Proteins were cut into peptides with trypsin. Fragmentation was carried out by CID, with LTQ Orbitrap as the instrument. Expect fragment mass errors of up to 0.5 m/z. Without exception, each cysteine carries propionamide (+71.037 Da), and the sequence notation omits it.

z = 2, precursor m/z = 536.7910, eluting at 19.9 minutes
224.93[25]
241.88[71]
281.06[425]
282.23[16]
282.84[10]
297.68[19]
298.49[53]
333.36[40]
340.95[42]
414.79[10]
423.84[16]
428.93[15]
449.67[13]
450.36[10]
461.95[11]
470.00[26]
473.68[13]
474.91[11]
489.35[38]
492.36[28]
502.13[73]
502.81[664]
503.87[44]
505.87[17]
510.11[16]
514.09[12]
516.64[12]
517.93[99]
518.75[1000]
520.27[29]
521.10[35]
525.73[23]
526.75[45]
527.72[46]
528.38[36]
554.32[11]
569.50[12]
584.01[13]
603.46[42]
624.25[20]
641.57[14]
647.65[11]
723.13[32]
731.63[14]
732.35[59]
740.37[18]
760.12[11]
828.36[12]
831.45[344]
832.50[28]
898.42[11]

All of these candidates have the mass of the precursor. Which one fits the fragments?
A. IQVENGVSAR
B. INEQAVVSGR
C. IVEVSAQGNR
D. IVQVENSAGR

A

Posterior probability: 0.99
Ion assignments: 224.93: b2-NH3+, 333.36: y3+, 489.35: y5+, 527.72: precursor-H2O++, 603.46: y6+, 732.35: y7+, 831.45: y8+, 832.50: y8+ M+1